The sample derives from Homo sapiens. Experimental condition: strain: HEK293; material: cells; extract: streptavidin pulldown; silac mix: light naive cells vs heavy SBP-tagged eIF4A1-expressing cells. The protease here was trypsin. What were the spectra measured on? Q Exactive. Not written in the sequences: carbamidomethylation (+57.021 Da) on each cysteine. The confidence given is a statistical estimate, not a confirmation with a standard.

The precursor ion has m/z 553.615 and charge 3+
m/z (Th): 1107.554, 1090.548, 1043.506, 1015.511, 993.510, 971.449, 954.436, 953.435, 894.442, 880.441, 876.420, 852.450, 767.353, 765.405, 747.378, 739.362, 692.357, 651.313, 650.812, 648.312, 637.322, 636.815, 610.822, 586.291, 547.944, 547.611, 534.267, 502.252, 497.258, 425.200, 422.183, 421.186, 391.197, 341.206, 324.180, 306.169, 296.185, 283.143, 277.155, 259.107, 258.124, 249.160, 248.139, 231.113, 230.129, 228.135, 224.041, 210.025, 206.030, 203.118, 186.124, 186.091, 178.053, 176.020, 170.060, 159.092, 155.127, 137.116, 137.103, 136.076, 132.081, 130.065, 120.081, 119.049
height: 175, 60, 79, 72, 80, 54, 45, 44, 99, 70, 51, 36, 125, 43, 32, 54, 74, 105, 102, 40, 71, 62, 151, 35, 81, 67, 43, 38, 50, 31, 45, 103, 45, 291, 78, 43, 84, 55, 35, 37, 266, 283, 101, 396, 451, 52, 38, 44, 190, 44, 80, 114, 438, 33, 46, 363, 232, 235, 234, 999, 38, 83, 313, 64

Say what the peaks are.
155.127 y1 +K[+8.0142] | 341.206 y2 +W | 993.510 y7 | 497.258 y7++ | 1107.554 y8 +N | 610.822 y9++ +I | 692.357 y10++ +Y | 894.442 b7 | 137.116 y1-H2O | 324.180 y2-NH3 | 258.124 b2-H2O | 259.107 b2-NH3 | 421.186 b3-H2O | 534.267 b4-H2O | 648.312 b5-H2O | 747.378 b6-H2O | 876.420 b7-H2O | 586.291 b9-H2O++ | 650.812 b10-H2O++ | 248.139 a2 | 547.611 prec-H2O+++ | 547.944 prec-NH3+++ | 228.135 internal-IN | 249.160 internal-YI-CO | 277.155 internal-YI | 391.197 internal-YIN | 425.200 internal-ER[+10.0083]E | 120.081 F immonium | 136.076 Y immonium | 159.092 W immonium | 651.313 b10-H2O++ M+1

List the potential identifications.
QFYINVER[+10.0083]EEWK[+8.0142]
Confidence in the match: 99%

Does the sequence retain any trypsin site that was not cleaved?
Missed sites: 0.